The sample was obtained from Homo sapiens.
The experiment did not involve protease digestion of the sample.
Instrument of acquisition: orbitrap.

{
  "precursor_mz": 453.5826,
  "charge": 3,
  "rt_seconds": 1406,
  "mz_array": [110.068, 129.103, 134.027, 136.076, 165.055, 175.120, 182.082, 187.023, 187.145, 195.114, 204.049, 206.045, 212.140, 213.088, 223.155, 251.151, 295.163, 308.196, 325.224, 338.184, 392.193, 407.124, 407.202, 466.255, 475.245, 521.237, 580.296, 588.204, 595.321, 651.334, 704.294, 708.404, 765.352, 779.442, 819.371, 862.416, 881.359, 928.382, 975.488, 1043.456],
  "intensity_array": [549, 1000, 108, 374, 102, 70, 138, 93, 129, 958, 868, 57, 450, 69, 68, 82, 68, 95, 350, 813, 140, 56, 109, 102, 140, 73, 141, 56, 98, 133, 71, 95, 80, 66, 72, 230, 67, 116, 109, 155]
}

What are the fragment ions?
{"y1": 182.082, "y2": 338.184, "y4": 595.321, "y5": 708.404, "y6": 779.442, "b4": 466.255, "b5": 580.296, "b6": 651.334, "imm. Y": 136.076}

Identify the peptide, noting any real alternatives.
{"RTAHNAIEKRY": 0.99}

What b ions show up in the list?
b4, b5 and b6.

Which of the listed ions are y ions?
y1, y2, y4, y5 and y6.

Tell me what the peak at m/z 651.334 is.
The annotation at m/z 651.334 is b6, which stands for the first 6 residues (RTAHNA), charge 1+.